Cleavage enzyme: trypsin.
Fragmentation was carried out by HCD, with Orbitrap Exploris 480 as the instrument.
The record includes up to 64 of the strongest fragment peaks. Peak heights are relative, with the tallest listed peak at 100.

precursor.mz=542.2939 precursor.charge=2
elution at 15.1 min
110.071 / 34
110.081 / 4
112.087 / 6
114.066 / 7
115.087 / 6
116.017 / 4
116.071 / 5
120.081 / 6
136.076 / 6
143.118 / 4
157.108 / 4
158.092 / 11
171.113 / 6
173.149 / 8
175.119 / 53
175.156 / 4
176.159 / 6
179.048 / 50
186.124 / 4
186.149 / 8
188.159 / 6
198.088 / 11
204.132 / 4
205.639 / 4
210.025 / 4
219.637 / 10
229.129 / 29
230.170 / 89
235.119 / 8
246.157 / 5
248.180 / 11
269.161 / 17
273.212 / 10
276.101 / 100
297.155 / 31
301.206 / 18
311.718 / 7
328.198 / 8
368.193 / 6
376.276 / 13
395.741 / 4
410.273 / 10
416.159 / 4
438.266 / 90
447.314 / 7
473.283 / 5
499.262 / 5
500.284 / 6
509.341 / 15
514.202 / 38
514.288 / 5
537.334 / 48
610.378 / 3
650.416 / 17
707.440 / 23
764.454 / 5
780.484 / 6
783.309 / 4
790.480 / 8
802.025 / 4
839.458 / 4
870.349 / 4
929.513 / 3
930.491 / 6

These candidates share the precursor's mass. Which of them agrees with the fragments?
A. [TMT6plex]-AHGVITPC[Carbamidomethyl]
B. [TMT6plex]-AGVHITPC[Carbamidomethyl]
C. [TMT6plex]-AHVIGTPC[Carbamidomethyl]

Result: C, [TMT6plex]-AHVIGTPC[Carbamidomethyl]. Looking at matched b and y ions, we get 5 for A, 4 for B and 7 for C.

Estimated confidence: 0.99
Marked peaks: y1 +C[Carbamidomethyl] (179.048), y2 +P (276.101), b1 +[TMT6plex]-A (301.206), b2 +H (438.266), b3 +V (537.334), b4 +I (650.416), b5 +G (707.440), y4-18 (416.159), b6-18 (790.480), b6-18^2 (395.741), a1 (273.212), a2 (410.273), a3 (509.341), internal-IG-28 (143.118), internal-IG (171.113), Imm-H (110.071), cleaved tag (230.170)